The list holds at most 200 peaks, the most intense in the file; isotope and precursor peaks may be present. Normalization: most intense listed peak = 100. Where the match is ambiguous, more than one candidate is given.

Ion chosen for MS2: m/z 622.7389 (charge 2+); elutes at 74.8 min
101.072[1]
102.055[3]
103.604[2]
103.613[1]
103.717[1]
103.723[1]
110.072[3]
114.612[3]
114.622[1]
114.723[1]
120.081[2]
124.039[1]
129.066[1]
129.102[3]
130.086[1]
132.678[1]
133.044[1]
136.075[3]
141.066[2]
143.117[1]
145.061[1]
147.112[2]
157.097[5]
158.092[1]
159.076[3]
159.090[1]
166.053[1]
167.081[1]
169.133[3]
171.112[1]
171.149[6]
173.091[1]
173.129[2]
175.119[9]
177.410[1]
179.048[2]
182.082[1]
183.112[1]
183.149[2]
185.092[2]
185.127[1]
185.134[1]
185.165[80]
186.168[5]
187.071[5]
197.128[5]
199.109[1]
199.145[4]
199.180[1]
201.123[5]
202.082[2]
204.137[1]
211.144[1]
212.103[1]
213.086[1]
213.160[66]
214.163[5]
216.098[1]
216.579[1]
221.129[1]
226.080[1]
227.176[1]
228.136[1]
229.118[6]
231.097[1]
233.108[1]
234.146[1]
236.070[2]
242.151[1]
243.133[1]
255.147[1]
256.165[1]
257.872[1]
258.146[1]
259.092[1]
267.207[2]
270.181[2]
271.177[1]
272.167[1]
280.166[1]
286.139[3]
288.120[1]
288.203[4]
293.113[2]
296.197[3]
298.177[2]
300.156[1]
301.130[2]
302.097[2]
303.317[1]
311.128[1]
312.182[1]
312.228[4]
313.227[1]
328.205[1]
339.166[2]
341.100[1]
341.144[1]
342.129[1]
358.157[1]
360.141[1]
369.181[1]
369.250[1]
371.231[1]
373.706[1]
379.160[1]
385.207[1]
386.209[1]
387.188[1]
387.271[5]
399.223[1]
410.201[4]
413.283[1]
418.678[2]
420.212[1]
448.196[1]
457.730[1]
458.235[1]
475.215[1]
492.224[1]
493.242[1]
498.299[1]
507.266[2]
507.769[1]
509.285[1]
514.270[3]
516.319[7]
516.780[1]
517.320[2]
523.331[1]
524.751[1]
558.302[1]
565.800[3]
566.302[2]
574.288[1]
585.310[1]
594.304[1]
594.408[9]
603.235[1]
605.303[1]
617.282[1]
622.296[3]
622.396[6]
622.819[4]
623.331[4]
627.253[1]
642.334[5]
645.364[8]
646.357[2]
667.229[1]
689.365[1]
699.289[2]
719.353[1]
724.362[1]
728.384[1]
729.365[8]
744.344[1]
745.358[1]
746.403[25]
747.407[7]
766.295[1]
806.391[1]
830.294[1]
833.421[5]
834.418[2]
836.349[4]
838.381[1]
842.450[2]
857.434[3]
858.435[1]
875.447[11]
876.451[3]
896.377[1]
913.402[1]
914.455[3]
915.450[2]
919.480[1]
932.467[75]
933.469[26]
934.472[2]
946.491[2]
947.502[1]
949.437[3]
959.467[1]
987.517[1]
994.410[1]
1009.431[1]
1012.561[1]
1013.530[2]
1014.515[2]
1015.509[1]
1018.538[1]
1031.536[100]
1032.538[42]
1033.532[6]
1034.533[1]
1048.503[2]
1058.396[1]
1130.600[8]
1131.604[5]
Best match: GEDIYHFM[Oxidation]GC[Carbamidomethyl], tentative, 45%
What each peak is: immonium E at 102.055, immonium H at 110.072, immonium F at 120.081, immonium C(cam) at 133.044, immonium Y at 136.075, a2 at 159.076, y1 at 179.048, b2 at 187.071, y2 at 236.070, b3 at 302.097, b6^2 at 358.157, y5-CH4SO at 603.235, y5 at 667.229, y6-CH4SO at 766.295, y6 at 830.294, y8-CH4SO at 994.410

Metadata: Protease: trypsin. Ion dissociation was performed by HCD.